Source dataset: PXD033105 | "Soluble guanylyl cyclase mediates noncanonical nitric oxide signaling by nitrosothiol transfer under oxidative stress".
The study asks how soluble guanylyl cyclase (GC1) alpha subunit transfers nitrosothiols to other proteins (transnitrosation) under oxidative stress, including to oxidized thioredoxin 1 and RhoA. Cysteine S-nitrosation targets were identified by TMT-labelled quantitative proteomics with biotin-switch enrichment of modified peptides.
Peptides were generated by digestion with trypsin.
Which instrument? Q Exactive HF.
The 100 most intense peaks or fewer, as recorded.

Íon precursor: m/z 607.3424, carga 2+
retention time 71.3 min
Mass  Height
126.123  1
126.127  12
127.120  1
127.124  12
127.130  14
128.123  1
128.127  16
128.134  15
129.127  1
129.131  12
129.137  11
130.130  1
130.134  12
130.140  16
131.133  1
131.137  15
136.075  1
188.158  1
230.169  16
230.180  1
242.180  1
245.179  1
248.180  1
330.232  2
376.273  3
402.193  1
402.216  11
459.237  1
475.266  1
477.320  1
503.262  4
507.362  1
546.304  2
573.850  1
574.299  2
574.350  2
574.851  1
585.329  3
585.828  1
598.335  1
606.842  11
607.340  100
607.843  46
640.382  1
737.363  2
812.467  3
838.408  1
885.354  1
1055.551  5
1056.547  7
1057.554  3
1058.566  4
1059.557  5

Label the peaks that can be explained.
376.273 = y1 +K(+229.16) | 477.320 = y2 +T | 640.382 = y3 +Y | 812.467 = y5 +TA | 402.216 = b2 +(+229.16)-GD | 503.262 = b3 +T | 574.299 = b4 +A | 737.363 = b5 +Y | 838.408 = b6 +T | 475.266 = a3 | 546.304 = a4 | 598.335 = precursor-H2O++ | 607.340 = precursor++ | 136.075 = imm(Y) | 230.169 = intact tag | 126.123 = reporter | 126.127 = reporter | 127.120 = reporter | 127.124 = reporter | 127.130 = reporter | 128.123 = reporter | 128.127 = reporter | 128.134 = reporter | 129.127 = reporter | 129.131 = reporter | 129.137 = reporter | 130.130 = reporter | 130.134 = reporter | 130.140 = reporter | 131.133 = reporter | 131.137 = reporter | 607.843 = precursor++ 13C

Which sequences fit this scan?
1. (+229.16)-GDTAYTK(+229.16): firm

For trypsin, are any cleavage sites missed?
Zero.

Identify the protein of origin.
Trimethyllysine dioxygenase, mitochondrial (Tmlhe, Q91ZE0, Mus musculus), residues 230 to 236; the same sequence is also encoded elsewhere (other genes: 1).

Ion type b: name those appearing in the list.
b2, b3, b4, b5 and b6.

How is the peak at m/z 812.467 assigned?
m/z 812.467 is y5: the last 5 residues (TAYTK), charge 1+.